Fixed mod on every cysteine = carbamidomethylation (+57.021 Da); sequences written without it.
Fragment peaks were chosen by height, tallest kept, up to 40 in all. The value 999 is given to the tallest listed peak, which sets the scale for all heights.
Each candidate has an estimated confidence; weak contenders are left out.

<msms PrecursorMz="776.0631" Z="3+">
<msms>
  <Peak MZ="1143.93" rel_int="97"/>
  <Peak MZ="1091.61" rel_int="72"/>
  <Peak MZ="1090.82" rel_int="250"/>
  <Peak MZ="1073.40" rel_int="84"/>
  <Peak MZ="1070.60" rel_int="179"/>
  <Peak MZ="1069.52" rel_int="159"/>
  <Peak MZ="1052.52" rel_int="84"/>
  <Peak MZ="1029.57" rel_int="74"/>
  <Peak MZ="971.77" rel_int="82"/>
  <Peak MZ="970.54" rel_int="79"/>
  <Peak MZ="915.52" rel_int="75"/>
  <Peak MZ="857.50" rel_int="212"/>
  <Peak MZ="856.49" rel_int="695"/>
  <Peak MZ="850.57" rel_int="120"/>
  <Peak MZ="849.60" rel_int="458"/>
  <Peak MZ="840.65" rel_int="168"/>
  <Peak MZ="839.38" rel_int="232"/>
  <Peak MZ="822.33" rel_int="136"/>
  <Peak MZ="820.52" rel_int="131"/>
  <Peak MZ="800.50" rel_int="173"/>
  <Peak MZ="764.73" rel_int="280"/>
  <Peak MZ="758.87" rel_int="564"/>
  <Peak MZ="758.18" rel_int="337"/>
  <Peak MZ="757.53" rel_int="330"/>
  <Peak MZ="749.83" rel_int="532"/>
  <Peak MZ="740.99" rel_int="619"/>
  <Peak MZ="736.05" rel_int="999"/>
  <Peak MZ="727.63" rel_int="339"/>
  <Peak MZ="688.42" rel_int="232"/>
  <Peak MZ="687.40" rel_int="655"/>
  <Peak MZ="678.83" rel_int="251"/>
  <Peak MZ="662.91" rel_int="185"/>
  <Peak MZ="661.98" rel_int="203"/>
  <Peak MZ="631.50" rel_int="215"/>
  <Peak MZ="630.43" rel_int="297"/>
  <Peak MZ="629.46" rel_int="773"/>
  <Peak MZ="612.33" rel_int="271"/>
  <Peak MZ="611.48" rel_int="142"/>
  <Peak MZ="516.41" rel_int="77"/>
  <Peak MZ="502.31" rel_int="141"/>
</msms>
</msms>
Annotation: 502.31 -> y4, 630.43 -> y5, 687.40 -> y6, 800.50 -> y7, 915.52 -> y8, 1029.57 -> y9, 678.83 -> y12++, 736.05 -> y13++, 849.60 -> y15++, 516.41 -> b5, 856.49 -> b8, 970.54 -> b9, 1069.52 -> b10, 820.52 -> b15++, 1090.82 -> b20++, 612.33 -> b6-NH3 or y5-H2O, 629.46 -> y11++ or b6, 688.42 -> y6 isotope, 857.50 -> b8 isotope
First choice: SLNSNININVNNNN(deam)IGQQQVK
Certainty: leaning, 70%
Other contenders: SLNSNININVNNN(deam)NIGQQQVK - doubtful, 20%
The doubt is over which residue is modified.
Observed mass: 2325.167 Da

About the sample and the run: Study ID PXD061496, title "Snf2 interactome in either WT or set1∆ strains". Sample organism: Saccharomyces cerevisiae. Proteolysis: trypsin. The mass spectrometer was Orbitrap Fusion. Fragment m/z values are accurate only to about 0.5.